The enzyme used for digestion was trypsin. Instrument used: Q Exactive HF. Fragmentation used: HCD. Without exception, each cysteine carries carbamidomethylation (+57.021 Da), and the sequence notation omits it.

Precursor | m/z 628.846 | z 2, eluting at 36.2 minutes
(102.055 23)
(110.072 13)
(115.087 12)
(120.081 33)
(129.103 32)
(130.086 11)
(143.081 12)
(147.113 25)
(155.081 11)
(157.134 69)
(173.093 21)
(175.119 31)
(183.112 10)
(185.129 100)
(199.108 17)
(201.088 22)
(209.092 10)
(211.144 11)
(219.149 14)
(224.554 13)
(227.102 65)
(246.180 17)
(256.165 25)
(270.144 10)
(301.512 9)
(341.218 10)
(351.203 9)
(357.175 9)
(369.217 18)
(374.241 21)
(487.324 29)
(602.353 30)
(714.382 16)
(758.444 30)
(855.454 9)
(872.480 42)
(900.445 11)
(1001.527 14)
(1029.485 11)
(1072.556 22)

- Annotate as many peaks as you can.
  y1 at 147.113 | y2 at 246.180 | y4 at 374.241 | y5 at 487.324 | y6 at 602.353 | y8 at 758.444 | y9 at 872.480 | y10 at 1001.527 | y11 at 1072.556 | b2 at 185.129 | b3 at 256.165 | y1-H2O at 129.103 | y1-NH3 at 130.086 | y9-NH3 at 855.454 | a2 at 157.134 | int AA-CO at 115.087 | int AA at 143.081 | int AE-CO at 173.093 | int AE at 201.088 | int LGAV at 341.218 | int DLGA at 357.175 | immonium E at 102.055

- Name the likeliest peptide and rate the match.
  1) LAAENGVDLGAVK	99%